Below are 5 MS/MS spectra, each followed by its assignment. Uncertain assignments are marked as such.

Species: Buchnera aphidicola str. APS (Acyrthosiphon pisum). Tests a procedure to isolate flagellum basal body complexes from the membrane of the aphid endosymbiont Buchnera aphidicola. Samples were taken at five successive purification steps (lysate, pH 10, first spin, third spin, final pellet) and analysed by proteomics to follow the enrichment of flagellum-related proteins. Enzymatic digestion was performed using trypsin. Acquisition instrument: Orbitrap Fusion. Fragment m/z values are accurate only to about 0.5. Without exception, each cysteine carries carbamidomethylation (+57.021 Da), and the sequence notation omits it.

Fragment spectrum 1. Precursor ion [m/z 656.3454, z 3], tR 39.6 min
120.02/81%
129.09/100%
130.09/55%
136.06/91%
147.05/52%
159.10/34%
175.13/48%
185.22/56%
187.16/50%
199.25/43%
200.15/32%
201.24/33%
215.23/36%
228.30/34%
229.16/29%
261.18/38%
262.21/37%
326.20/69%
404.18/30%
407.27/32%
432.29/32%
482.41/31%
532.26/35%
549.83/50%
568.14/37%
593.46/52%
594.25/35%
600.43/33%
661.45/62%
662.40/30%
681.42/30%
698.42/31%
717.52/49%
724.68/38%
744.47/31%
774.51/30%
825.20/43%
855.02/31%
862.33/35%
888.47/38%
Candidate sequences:
* MGHIELSSPTAHIWFLK (99%)
Precursor mass error: +0.4 ppm | Cleavages seen: 7 of 16 | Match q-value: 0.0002 | Precursor neutral mass: 1966.014 Da | Residues whose order the peaks leave open: M1-H3, I4-E5, S8-I13, F15-L16
Peak annotations: {"imm(F)": 120.02, "y(1)-H2O": 129.09, "y(1)": 147.05, "imm(W)": 159.10, "b(3)": 326.20, "y(3)": 407.27, "b(5)": 568.14, "y(4)": 593.46, "y(10)^2": 600.43, "b(6)": 681.42}

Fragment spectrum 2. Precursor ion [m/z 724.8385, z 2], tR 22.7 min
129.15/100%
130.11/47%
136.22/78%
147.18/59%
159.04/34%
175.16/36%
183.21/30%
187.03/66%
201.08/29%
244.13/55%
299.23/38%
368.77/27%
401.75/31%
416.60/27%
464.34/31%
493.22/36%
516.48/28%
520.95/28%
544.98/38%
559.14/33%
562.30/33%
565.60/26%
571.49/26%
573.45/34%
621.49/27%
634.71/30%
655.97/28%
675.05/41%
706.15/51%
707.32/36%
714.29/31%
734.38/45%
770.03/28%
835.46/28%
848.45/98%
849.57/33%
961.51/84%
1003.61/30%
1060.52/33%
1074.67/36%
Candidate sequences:
* GEGMLLNGSNEAEK (50%)
* GEGMILNGSNEAEK (50%)
Mass alone cannot separate the I and L versions.
Precursor neutral mass: 1447.662 Da
Peak annotations (best match): {"y(1)-H2O": 129.15, "y(1)": 147.18, "a(2)": 159.04, "b(2)": 187.03, "b(3)": 244.13, "y(7)": 734.38, "y(8)": 848.45, "y(8) isotope": 849.57, "y(9)": 961.51, "y(10)": 1074.67}

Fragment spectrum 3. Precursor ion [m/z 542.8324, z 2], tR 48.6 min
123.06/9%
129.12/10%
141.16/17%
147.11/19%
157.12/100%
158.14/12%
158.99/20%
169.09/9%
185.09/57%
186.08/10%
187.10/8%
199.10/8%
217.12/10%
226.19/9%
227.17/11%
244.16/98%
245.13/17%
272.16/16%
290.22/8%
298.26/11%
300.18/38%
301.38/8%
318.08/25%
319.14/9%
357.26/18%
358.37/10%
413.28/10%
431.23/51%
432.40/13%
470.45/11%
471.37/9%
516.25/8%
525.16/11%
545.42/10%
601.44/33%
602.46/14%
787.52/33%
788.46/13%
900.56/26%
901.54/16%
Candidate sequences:
* AILWMIIPK (99%)
Precursor mass error: -1.1 ppm | Cleavages seen: 7 of 8 | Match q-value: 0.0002 | Precursor neutral mass: 1083.650 Da | Residues whose order the peaks leave open: A1-I2
Peak annotations: {"y(1)-H2O": 129.12, "y(1)": 147.11, "a(2)": 157.12, "imm(W)": 158.99, "b(2)": 185.09, "y(2)-H2O": 226.19, "y(2)-NH3": 227.17, "y(2)": 244.16, "b(3)": 298.26, "y(3)": 357.26, "y(4)": 470.45, "y(5)": 601.44, "y(5) isotope": 602.46, "y(6)": 787.52, "y(6) isotope": 788.46, "y(7)": 900.56, "y(7) isotope": 901.54}

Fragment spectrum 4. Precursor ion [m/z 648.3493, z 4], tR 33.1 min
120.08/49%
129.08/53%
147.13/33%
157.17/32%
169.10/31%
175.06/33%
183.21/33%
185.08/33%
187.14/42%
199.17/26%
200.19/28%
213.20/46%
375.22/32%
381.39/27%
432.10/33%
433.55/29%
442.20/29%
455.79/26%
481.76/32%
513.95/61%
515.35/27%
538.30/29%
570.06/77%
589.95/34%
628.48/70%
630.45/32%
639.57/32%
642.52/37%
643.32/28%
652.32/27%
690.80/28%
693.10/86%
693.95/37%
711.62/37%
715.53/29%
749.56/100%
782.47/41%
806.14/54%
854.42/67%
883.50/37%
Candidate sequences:
* THEGILMTPLIEGGDVKEPLRER (99%)
Precursor mass error: +3.7 ppm | Cleavages seen: 10 of 22 | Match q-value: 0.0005 | Precursor neutral mass: 2589.368 Da | Residues whose order the peaks leave open: T1-H2, E3-G4, L6-M7, G13-E22
Peak annotations: {"b(2)^2": 120.08, "y(1)-H2O": 157.17, "y(1)": 175.06, "b(4)^2": 213.20, "b(8)-H2O^2": 433.55, "b(8)^2 or y(3)-H2O": 442.20, "b(5)": 538.30, "y(11)^2": 628.48, "y(5)-H2O": 652.32, "y(12)^2": 693.10, "y(13)^2": 749.56, "b(7)": 782.47, "y(14)^2": 806.14, "y(15)^2": 854.42, "b(8)": 883.50}

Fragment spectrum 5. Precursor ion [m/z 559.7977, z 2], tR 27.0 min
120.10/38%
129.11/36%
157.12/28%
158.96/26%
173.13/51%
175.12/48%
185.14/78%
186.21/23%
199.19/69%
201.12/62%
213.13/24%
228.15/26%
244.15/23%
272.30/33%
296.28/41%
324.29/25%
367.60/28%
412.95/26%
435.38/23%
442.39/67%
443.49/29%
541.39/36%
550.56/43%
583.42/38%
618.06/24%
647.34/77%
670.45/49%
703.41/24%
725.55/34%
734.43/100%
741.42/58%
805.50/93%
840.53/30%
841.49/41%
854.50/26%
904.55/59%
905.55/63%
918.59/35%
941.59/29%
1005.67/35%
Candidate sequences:
* ISLASPDM(ox)IR (99%)
Precursor mass error: +0.6 ppm | Cleavages seen: 7 of 9 | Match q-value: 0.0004 | Precursor neutral mass: 1117.581 Da | Residues whose order the peaks leave open: P6-D7, M8-I9
Peak annotations: {"y(1)-H2O": 157.12, "a(2)": 173.13, "y(1)": 175.12, "b(2)": 201.12, "b(3)-H2O": 296.28, "y(5)^2": 324.29, "y(6)^2 or b(4)-H2O": 367.60, "y(3)": 435.38, "y(5)": 647.34, "y(6)": 734.43, "y(7)": 805.50, "y(8)": 918.59, "y(9)": 1005.67}